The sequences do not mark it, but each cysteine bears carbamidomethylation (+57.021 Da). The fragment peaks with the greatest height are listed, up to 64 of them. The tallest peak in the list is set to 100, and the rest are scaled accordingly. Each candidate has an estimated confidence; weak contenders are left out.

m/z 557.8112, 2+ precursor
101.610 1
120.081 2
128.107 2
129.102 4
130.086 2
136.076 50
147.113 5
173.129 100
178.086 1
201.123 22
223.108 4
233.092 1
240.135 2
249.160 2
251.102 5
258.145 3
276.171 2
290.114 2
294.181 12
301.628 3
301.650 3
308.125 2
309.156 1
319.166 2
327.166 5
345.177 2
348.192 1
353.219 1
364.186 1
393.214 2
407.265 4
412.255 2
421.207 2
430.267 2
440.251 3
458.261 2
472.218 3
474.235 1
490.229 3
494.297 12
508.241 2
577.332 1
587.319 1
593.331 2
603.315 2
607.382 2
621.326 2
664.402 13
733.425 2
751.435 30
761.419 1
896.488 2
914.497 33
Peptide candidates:
* SLYSGISLFK (prob. 0.99)
PTMs: none
Molecular formula: C53H83N11O15
Explained intensity: 89%
Observed mass: 1113.608 Da
Residues the ladder does not order: S1-L2
Explained peaks:
173.129	a2
136.076	immonium Y
914.497	y8
751.435	y7
201.123	b2
664.402	y6
494.297	y4
294.181	y2
147.113	y1
251.102	internal YS
129.102	y1-H2O
223.108	internal YS-CO
407.265	y3
258.145	internal SGI
490.229	b5-H2O
607.382	y5
345.177	internal SGIS
120.081	immonium F
593.331	a6
603.315	b6-H2O
130.086	y1-NH3
276.171	y2-H2O
733.425	y7-H2O
240.135	internal SGI-H2O
308.125	internal YSG
290.114	internal YSG-H2O
421.207	internal LYSG
508.241	b5
896.488	y8-H2O
621.326	b6
364.186	b3
348.192	internal SLF
233.092	internal YS-H2O

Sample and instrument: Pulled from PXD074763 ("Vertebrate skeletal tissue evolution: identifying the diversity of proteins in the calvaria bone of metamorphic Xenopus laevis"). The specimen is from Xenopus laevis. Stage NF60 calvaria cleaned with collagenase/trypsin and dried, chondroitinase-treated, then extracted sequentially with 4 M guanidine (E1) and 0.5 M EDTA (E2). SP3 cleanup and trypsin digestion, reversed-phase nanoLC on UltiMate 3000 with Q Exactive HF-X, HCD. Conditions of this sample: material: calvaria bone (frontoparietal); time: stage NF60 (metamorphic tadpole). The digestion used trypsin. Data were collected with HCD fragmentation on Q Exactive HF-X.